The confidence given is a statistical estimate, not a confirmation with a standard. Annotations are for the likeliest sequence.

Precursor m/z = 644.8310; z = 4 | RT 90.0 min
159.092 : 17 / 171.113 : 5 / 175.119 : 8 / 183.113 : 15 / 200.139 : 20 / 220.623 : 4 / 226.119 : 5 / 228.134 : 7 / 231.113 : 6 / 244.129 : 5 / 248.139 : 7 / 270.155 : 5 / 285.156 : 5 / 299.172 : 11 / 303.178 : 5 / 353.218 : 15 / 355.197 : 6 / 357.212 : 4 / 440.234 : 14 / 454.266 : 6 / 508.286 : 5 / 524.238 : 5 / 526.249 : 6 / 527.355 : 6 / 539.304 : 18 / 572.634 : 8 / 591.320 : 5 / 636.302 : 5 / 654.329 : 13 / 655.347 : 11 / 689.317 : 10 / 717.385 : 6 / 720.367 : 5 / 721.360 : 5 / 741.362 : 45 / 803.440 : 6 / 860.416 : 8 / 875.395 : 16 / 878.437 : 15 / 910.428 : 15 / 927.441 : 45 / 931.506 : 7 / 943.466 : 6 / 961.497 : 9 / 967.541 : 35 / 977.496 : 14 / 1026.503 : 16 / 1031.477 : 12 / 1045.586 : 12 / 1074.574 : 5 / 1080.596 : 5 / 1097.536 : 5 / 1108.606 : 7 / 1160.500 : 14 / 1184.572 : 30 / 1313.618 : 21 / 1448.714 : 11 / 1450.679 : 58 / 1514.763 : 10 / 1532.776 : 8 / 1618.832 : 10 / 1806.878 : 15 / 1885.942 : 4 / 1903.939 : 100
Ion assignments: y1 +R 175.119 | y2 +Q 303.178 | y3 +H 440.234 | y3 2+ 220.623 | y4 +V 539.304 | y4 2+ 270.155 | y5 +D 654.329 | y6 +S 741.362 | y7 +W 927.441 | y8 +V 1026.503 | y9 +A 1097.536 | y10 +S 1184.572 | y11 +E 1313.618 | y12 +H 1450.679 | y16 1806.878 | y17 +P 1903.939 | b2 +QV 228.134 | b3 +G 285.156 | y7-NH3 910.428 | y17-H2O 1885.942 | y17-H2O 2+ 943.466 | b5-H2O 508.286 | b6-H2O 655.347 | b11-H2O 1108.606 | b15-H2O 1532.776 | a2 200.139 | GI internal 171.113 | GIQ internal 299.172 | PGSL internal 355.197 | GSLV internal 357.212 | PGSLV internal 454.266 | PGSLVH internal 591.320 | imm W 159.092
Top hit: QVGIQFPGSLVHESAVWSDVHQR - very strong, 99%
Matched intensity: 65%; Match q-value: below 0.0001

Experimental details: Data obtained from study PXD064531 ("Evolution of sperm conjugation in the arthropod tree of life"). Conditions of this sample: organism: Cuerna striata; material: spermatostyles (pooled from several males); extract: SDS-PAGE gel slice, in-gel tryptic digest; fraction: gel slice 2. Enzyme: trypsin. Source instrument: Orbitrap Fusion Lumos.